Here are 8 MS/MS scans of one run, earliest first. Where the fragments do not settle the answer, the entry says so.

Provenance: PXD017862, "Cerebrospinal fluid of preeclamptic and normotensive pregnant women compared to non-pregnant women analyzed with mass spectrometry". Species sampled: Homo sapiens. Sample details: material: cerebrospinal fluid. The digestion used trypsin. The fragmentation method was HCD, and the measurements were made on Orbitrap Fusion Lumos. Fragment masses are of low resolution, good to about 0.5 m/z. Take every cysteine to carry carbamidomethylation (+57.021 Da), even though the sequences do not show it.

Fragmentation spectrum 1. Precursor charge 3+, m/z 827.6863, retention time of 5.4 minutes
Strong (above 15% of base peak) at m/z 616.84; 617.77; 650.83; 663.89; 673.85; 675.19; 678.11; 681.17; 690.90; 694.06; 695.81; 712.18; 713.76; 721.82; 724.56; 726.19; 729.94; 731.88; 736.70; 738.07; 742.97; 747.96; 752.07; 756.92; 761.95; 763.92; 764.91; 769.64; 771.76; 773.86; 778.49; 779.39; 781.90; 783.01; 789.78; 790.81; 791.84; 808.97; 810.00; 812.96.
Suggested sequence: HSEKSQREDEEEEEGENYQK via the M+1 peak, low
Ions assigned: 681.17 [y5], 742.97 [b12++]

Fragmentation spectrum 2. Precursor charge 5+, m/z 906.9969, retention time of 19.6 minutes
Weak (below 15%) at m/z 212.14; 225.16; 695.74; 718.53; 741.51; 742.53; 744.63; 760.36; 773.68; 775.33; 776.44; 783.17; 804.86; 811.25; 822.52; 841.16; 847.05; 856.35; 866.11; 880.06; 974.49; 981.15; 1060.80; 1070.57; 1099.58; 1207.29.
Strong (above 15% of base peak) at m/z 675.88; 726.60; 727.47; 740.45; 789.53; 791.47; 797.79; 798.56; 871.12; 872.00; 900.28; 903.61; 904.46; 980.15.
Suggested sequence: HSQGLRDQGNQEQ[Deamidated]DPNISNGEEEEEKEPGEVGTHNDNQER, very low or HSQGLRDQGNQ[Deamidated]EQDPNISNGEEEEEKEPGEVGTHNDNQER, very low or HSQGLRDQ[Deamidated]GNQEQDPNISNGEEEEEKEPGEVGTHNDNQER, very low or HSQGLRDQGNQEQDPNISN[Deamidated]GEEEEEKEPGEVGTHNDNQER, very low
Positional isomers that this scan does not fully resolve.
Ions assigned under the best match: 775.33 [y6], 1070.57 [y9], 791.47 [y14++], 804.86 [y21+++], 872.00 [y23+++], 980.15 [y26+++], 225.16 [b2], 675.88 [b12++], 740.45 [b13++], 797.79 [b14++], 1060.80 [b19++]

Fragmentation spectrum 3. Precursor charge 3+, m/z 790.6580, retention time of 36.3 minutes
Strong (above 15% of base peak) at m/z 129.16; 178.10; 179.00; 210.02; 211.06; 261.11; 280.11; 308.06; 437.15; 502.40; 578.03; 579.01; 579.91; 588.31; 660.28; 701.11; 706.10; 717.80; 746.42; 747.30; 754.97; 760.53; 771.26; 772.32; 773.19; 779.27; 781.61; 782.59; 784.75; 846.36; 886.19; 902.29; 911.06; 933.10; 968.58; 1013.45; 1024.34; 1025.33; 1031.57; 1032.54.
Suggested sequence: CFELQ[Deamidated]EAGPPDCRCDNLCK, high
Ions assigned: 717.80 [y11++], 746.42 [y12++], 846.36 [y14++], 911.06 [y15++], 308.06 [b2], 437.15 [b3], 781.61 [b13++], 129.16 [y1-H2O], 660.28 [y10-H2O++], 772.32 [b13-H2O++], 280.11 [a2], 784.75 [precursor-H2O+++]

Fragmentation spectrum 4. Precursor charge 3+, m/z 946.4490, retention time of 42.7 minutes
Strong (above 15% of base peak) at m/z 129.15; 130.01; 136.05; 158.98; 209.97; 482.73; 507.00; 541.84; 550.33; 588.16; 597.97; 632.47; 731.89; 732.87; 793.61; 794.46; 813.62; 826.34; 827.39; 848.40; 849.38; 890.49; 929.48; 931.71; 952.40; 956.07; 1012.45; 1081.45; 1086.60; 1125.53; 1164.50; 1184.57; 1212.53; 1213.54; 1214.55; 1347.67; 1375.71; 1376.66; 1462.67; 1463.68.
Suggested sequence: ERADEPQWSLYPSDSQ[Deamidated]VSEEVKTR, moderate
Ions assigned: 632.47 [y5], 848.40 [y7], 1462.67 [y13], 731.89 [y13++], 813.62 [y14++], 826.34 [b7], 1012.45 [b8], 550.33 [b9++], 1212.53 [b10], 1375.71 [b11], 1081.45 [b9-H2O], 482.73 [y13-NH3+++ or y13-H2O+++], 136.05 [immonium Y], 158.98 [immonium W], 827.39 [b7 iso1], 1213.54 [b10 iso1], 1463.68 [y13 iso1]

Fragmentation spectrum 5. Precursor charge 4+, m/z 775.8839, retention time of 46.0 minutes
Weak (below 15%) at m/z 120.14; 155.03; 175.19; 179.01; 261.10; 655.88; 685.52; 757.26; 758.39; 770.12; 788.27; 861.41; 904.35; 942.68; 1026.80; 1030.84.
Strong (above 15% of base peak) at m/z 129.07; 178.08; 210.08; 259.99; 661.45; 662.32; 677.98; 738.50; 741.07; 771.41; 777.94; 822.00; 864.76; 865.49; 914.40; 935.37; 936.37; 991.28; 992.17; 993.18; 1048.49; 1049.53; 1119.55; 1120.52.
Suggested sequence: KLSENTDFLAPGVSSFTDSNQ[Deamidated]QESITKR, low or KLSENTDFLAPGVSSFTDSN[Deamidated]QQESITKR, very low or KLSENTDFLAPGVSSFTDSNQQ[Deamidated]ESITKR, very low
Positional isomers that this scan does not fully resolve.
Ions assigned under the best match: 175.19 [y1], 861.41 [y7], 777.94 [y13++], 864.76 [y15++], 914.40 [y16++], 991.28 [y18++], 661.45 [y18+++], 1026.80 [y19++], 788.27 [b7], 935.37 [b8], 1048.49 [b9], 1119.55 [b10], 120.14 [immonium F], 936.37 [b8 iso1]

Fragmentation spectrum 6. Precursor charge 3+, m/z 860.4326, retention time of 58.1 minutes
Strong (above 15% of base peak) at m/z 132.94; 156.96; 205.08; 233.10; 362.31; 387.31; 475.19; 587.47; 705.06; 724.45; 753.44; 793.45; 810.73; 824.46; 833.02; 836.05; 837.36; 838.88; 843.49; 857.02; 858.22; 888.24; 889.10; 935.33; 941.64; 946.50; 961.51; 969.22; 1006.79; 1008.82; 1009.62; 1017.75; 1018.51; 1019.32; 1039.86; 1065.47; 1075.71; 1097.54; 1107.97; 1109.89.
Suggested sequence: TMQ[Deamidated]ALPYSTVGNSNNYLHLSVLR, moderate or TMQALPYSTVGNSN[Deamidated]NYLHLSVLR, very low or TMQALPYSTVGN[Deamidated]SNNYLHLSVLR, very low
Positional isomers that this scan does not fully resolve.
Ions assigned under the best match: 387.31 [y3], 587.47 [y5], 724.45 [y6], 837.36 [y7], 793.45 [y14++], 969.22 [y17++], 1017.75 [y18++], 1109.89 [y20++], 233.10 [b2], 362.31 [b3], 1008.82 [y18-H2O++], 205.08 [a2]

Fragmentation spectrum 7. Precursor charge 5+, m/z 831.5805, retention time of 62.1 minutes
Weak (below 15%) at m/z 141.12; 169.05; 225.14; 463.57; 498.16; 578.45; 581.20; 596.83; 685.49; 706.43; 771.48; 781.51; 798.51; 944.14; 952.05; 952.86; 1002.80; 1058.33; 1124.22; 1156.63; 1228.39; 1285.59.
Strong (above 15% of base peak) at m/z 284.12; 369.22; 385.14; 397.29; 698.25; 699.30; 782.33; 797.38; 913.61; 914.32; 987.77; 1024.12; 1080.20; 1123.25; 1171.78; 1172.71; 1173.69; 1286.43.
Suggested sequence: SHCIAEVEN[Deamidated]DEMPADLPSLAADFVESKDVCKNYAEAK, moderate
Ions assigned: 581.20 [y5], 771.48 [y13++], 952.05 [y16++], 987.77 [y17++], 1123.25 [y20++], 1171.78 [y21++], 781.51 [y21+++], 1228.39 [y22++], 913.61 [y25+++], 225.14 [b2], 385.14 [b3], 498.16 [b4], 698.25 [b6], 797.38 [b7], 463.57 [b8++], 1156.63 [b10], 1285.59 [b11 or y23++], 699.30 [b6 iso1], 798.51 [b7 iso1]

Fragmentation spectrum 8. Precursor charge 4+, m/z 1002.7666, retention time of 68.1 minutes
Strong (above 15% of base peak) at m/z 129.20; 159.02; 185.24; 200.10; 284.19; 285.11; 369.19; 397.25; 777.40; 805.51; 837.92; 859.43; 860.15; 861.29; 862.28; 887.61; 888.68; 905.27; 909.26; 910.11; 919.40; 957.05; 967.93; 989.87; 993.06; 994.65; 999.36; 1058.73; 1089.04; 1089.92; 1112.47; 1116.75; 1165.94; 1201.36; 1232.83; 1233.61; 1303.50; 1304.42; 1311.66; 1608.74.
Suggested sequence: AGALNSNDAFVLKTPSAAYLWVGTGASEAEKTGAQELLR via the M+1 peak, very low or AGALN[Deamidated]SNDAFVLKTPSAAYLWVGTGASEAEKTGAQELLR, very low or AGALNSN[Deamidated]DAFVLKTPSAAYLWVGTGASEAEKTGAQELLR, very low or AGALNSNDAFVLKTPSAAYLWVGTGASEAEKTGAQ[Deamidated]ELLR, very low
Ions assigned under the best match: 887.61 [y8], 909.26 [y18++], 1058.73 [y20++], 1303.50 [y25++], 1089.04 [y31+++], 129.20 [b2], 200.10 [b3], 159.02 [immonium W]